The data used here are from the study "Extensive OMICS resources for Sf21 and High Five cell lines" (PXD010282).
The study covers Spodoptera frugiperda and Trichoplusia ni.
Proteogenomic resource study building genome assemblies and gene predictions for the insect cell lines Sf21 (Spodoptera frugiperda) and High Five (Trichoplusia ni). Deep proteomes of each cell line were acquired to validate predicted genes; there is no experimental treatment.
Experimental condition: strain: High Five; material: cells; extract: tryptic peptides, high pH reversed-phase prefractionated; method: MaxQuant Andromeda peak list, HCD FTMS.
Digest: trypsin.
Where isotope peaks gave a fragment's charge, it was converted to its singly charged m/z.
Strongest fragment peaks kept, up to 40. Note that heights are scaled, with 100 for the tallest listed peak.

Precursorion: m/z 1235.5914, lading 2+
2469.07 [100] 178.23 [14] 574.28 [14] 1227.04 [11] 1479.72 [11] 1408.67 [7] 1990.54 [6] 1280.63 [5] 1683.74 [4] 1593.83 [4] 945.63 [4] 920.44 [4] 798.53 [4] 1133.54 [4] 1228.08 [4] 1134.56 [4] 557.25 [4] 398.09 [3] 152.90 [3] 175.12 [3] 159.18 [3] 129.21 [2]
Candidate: QAAAYGC[+57.0215]GVLAQFGGVQFAPAC[+57.0215]AR 0.90
Mods: carbamidomethylation on C7 and carbamidomethylation on C22; Formula: C108H164N32O31S2; Calculated mass: 2469.1682 Da; Error: +0.0 ppm; Share of listed intensity explained: 23%; Bond coverage: 7 of 23; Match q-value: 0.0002; Source protein: LOW QUALITY PROTEIN: importin-5-like (LOC113506199, A0A7E5WXF7); Precursor neutral mass: 2469.168 Da
Ions assigned:
175.12  y1
557.25  y5-NH3
574.28  y5
920.44  y8
1133.54  y11
1280.63  y12
1408.67  y13
1479.72  y14